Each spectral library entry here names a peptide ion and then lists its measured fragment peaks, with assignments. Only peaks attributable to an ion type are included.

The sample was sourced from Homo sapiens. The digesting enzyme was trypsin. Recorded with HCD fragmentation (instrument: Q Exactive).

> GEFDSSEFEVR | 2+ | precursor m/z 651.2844
102.055 = 57 "immonium E"
120.081 = 999 "immonium F"
159.076 = 242 "a2"
175.119 = 260 "y1"
187.071 = 259 "b2"
235.107 = 98 "int(FD-28)"
263.102 = 162 "int(FD)"
274.187 = 149 "y2"
403.229 = 66 "y3"
550.297 = 202 "y4"
679.339 = 160 "y5"
766.371 = 308 "y6"
853.403 = 633 "y7"
950.419 = 69 "y8-18"
968.429 = 586 "y8"
1115.497 = 323 "y9"
How sure: 99%

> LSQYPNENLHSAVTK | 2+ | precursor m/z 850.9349
101.071 = 368 "immonium Q"
110.071 = 53 "immonium H"
129.102 = 66 "y1-18"
130.086 = 20 "y1-17"
136.076 = 26 "immonium Y"
147.113 = 48 "y1"
183.113 = 29 "b2-18"
201.123 = 29 "b2"
212.103 = 22 "int(PN)"
216.098 = 93 "int(SQ)"
230.150 = 21 "y2-18"
248.160 = 105 "y2"
264.134 = 74 "int(QY-28)"
292.128 = 37 "int(QY)"
311.171 = 243 "b3-18"
329.182 = 174 "b3"
347.229 = 39 "y3"
379.161 = 35 "int(SQY)"
418.265 = 34 "y4"
464.250 = 70 "a4"
492.244 = 71 "b4"
505.297 = 85 "y5"
568.269 = 21 "int(PNENL)"
596.310 = 23 "y11-18(2+)"
596.804 = 25 "y11-17(2+)"
605.314 = 258 "y11(2+)"
642.355 = 113 "y6"
678.337 = 22 "y12-17(2+)"
686.845 = 104 "y12(2+)"
705.328 = 60 "int(PNENLH)"
741.866 = 37 "y13-18(2+)"
742.366 = 56 "y13-17(2+)"
755.440 = 42 "y7"
794.389 = 33 "y14(2+)"
869.482 = 72 "y8"
998.526 = 51 "y9"
1112.568 = 83 "y10"
1191.610 = 71 "y11-18"
1192.600 = 79 "y11-17"
1209.620 = 999 "y11"
1372.685 = 149 "y12"
How sure: 99%

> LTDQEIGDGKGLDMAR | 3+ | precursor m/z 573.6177
101.071 = 178 "immonium Q"
102.055 = 206 "immonium E"
104.053 = 352 "immonium M"
175.119 = 377 "y1"
187.144 = 573 "a2"
197.128 = 211 "b2-18"
215.139 = 347 "b2"
345.140 = 142 "int(TDQ)"
373.135 = 336 "int(DQE)"
377.197 = 360 "y3"
424.226 = 224 "y8(2+)"
474.182 = 146 "int(TDQE)"
492.222 = 168 "y4"
510.249 = 293 "y10(2+)"
566.791 = 360 "y11(2+)"
631.312 = 279 "y12(2+)"
662.327 = 762 "y6"
686.828 = 312 "y13-17(2+)"
695.343 = 148 "y13(2+)"
752.856 = 464 "y14(2+)"
803.378 = 446 "y15(2+)"
847.443 = 562 "y8"
1019.491 = 999 "y10"
1132.579 = 304 "y11"
1261.623 = 157 "y12"
How sure: 99%

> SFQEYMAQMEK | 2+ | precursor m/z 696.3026
101.071 = 389 "immonium Q"
104.053 = 55 "immonium M"
120.081 = 268 "immonium F"
129.102 = 553 "y1-18"
136.075 = 169 "immonium Y"
147.112 = 144 "y1"
200.102 = 54 "int(AQ)"
207.112 = 999 "a2"
230.113 = 52 "int(QE-28)"
235.107 = 241 "b2"
240.097 = 55 "int(QE-18)"
258.108 = 156 "int(QE)"
258.144 = 84 "y2-18"
276.135 = 76 "int(FQ)"
276.154 = 94 "y2"
331.142 = 94 "int(MAQ)"
363.165 = 90 "b3"
407.194 = 186 "y3"
421.170 = 52 "int(QEY)"
460.186 = 52 "int(AQME)"
492.207 = 55 "b4"
517.245 = 52 "y4-18"
518.225 = 91 "y4-17"
535.252 = 132 "y4"
570.245 = 219 "y9-18(2+)"
606.289 = 353 "y5"
737.330 = 298 "y6"
900.392 = 402 "y7"
1011.426 = 56 "y8-18"
1029.434 = 376 "y8"
1140.466 = 183 "y9-17"
1157.490 = 136 "y9"
How sure: 99%